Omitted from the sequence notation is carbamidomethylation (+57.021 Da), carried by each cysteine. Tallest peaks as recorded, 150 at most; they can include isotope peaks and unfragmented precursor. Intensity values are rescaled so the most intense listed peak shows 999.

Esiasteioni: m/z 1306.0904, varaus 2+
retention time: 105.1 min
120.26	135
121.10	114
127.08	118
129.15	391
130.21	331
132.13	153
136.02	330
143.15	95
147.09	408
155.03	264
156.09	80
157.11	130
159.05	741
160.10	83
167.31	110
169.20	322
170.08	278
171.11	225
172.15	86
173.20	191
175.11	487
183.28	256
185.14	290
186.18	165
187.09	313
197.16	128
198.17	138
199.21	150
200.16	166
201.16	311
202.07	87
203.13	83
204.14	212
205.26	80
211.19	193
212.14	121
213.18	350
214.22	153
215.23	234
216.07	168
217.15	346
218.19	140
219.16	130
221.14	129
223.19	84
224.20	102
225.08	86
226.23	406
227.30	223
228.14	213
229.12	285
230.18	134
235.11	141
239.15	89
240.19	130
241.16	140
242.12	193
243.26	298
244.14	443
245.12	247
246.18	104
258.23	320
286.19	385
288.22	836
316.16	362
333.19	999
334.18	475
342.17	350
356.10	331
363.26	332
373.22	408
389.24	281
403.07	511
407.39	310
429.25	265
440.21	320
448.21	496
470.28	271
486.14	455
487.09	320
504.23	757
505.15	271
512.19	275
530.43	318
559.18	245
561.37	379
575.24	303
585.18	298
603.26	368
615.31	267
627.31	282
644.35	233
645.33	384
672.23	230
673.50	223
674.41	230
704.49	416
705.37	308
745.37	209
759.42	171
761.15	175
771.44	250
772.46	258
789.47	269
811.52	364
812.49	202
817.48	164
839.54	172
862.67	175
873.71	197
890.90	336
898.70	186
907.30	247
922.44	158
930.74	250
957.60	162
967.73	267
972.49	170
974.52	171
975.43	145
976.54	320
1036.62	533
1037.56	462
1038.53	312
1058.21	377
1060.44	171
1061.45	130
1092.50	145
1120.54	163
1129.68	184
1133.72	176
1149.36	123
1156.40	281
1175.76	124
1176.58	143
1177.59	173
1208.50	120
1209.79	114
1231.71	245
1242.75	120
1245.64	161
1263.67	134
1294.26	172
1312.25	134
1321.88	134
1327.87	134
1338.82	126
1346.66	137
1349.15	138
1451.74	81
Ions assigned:
  147.09 y(1)
  333.19 y(2)
  448.21 y(3)
  561.37 y(4)
  674.41 y(5)
  811.52 y(6)
  1036.62 y(8)
  217.15 b(2)
  389.24 b(4)
  504.23 b(5)
  603.26 b(6)
  789.47 b(7)
  975.43 b(8)
  129.15 y(1)-H2O
  199.21 b(2)-H2O
  486.14 b(5)-H2O
  585.18 b(6)-H2O
  575.24 a(6)
  159.05 imm W
  505.15 b(5) M+1
  812.49 y(6) M+1
Potential peptides:
- TDDGDVWWEGLEGDPQHLIDWK (almost certain)
Modified residues: none | Formula: C118H163N29O39 | Calculated monoisotopic mass: 2610.1663 Da | Mass error: -0.0 ppm | Explained intensity: 23% | Bond coverage: 13 of 21 | Protein's organism: Mycolicibacterium smegmatis | Observed mass: 2610.166 Da | Order not fixed by the main ion series: T1-D2, D3-G4, E9-D14, P15-Q16

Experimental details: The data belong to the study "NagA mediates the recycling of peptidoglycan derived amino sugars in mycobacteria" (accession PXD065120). The sample comes from Mycolicibacterium smegmatis. Recorded for this sample: material: whole cells; medium: Middlebrook 7H9; time: mid-exponential phase (OD600 0.8); genotype: wild type. Protease for the digest: trypsin. The data come from Orbitrap Fusion. MS2 resolution: low (0.5 m/z tolerance).